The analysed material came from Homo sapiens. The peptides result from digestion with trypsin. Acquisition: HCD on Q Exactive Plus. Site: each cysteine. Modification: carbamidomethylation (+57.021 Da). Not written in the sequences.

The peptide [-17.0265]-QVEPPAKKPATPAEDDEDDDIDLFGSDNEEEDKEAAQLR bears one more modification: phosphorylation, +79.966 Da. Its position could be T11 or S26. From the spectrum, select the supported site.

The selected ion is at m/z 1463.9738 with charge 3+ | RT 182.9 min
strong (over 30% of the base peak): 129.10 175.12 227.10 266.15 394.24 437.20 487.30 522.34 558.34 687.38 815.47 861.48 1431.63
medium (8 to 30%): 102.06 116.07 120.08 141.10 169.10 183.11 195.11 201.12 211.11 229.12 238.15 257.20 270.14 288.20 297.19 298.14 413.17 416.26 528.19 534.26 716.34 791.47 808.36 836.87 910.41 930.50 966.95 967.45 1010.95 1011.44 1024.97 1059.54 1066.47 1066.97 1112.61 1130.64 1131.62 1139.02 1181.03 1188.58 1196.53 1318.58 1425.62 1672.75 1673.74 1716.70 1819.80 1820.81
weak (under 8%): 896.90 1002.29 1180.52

The peptide is [-17.0265]-QVEPPAKKPATPAEDDEDDDIDLFGS[+79.9663]DNEEEDKEAAQLR, with the modification on S26. S26 fits b(20) 2+ at 1066.47 and b(22) 2+ at 1180.52; the alternative, T11, fails to.

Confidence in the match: 99%
Peak identities: 175.12 -> y(1), 288.20 -> y(2), 416.26 -> y(3), 487.30 -> y(4), 558.34 -> y(5), 687.38 -> y(6), 815.47 -> y(7), 930.50 -> y(8), 1059.54 -> y(9), 1188.58 -> y(10), 716.34 -> y(12) 2+, 1716.70 -> y(30) 2+, 211.11 -> b(2), 437.20 -> b(4), 534.26 -> b(5), 861.48 -> b(8), 1066.47 -> b(20) 2+, 1180.52 -> b(22) 2+, 808.36 -> y(14)-H3PO4 2+, 1672.75 -> y(15)-H3PO4, 836.87 -> y(15)-H3PO4 2+, 1819.80 -> y(16)-H3PO4, 910.41 -> y(16)-H3PO4 2+, 966.95 -> y(17)-H3PO4 2+, 1112.61 -> b(11)-H2O, 183.11 -> a(2), 141.10 -> internal PA-CO, 169.10 -> internal PA, 195.11 -> internal PP, 201.12 -> internal VE-CO, 227.10 -> internal EP, 229.12 -> internal VE, 257.20 -> internal KK, 266.15 -> internal PPA, 270.14 -> internal PAT, 297.19 -> internal PAK, 298.14 -> internal PAE, 394.24 -> internal PPAK, 413.17 -> internal PAED, 522.34 -> internal PPAKK, 528.19 -> internal PAEDD, 102.06 -> imm(E), 120.08 -> imm(F), 967.45 -> y(17)-H3PO4 2+ isotope, 1066.97 -> b(20) 2+ isotope, 1181.03 -> b(22) 2+ isotope, 1673.74 -> y(15)-H3PO4 isotope, 1820.81 -> y(16)-H3PO4 isotope